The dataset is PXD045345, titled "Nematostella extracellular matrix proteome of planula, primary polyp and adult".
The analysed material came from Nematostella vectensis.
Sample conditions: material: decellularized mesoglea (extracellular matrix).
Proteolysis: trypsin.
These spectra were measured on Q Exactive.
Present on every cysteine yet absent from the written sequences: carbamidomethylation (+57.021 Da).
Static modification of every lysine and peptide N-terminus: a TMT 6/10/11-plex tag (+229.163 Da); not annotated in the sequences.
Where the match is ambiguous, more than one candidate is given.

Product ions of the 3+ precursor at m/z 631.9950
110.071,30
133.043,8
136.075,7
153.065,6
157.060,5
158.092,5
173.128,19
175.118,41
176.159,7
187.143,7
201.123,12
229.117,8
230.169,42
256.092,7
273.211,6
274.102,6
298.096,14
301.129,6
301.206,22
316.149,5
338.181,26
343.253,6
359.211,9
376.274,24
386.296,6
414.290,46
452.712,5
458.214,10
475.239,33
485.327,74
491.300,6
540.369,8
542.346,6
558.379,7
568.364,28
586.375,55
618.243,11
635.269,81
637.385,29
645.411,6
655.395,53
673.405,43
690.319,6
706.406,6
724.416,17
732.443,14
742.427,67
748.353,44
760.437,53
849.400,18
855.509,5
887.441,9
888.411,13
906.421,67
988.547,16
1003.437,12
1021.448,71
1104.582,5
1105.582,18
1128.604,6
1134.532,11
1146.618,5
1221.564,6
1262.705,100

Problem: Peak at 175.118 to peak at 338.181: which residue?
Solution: It works out to 163.063, which fits tyrosine (Y) (residue mass 163.063).

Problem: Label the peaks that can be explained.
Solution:
y1 +R: 175.118
y2 +Y: 338.181
y3 +H: 475.239
y4 +C: 635.269
y5 +I: 748.353
y6 +T: 849.400
y7 +G: 906.421
y8 +D: 1021.448
y9 +L: 1134.532
y10 +S: 1221.564
b1 +A: 301.206
b2 +L: 414.290
b3 +A: 485.327
b4 +T: 586.375
b5 +S: 673.405
b6 +S: 760.437
b8 +LD: 988.547
b10 +GT: 1146.618
y1-NH3: 158.092
y3-NH3: 458.214
y4-NH3: 618.243
y7-H2O: 888.411
y8-H2O: 1003.437
b4-H2O: 568.364
b5-H2O: 655.395
b6-H2O: 742.427
b7-H2O: 855.509
b10-H2O: 1128.604
a1: 273.211
a2: 386.296
a4: 558.379
a5: 645.411
a6: 732.443
internal-SL-CO: 173.128
internal-SL: 201.123
internal-LD: 229.117
internal-DGT-H2O: 256.092
internal-DGT: 274.102
internal-CH: 298.096
internal-HY: 301.129
internal-SLD: 316.149
imm H: 110.071
imm C(cam): 133.043
imm Y: 136.075
cleaved tag: 230.169

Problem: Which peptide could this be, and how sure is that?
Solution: ALATSSLDGTICHYR (prob. 0.99)

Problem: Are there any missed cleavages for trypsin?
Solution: None were missed.

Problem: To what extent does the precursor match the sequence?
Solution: From the calculated m/z, 631.9945, an error of +0.8 ppm follows.

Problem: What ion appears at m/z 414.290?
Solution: The signal at m/z 414.290 is annotated b2: the first 2 residues (AL), charge 1+.

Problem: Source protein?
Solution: Uncharacterized protein (NEMVEDRAFT_v1g239206, A7RLU2), residues 176 to 190.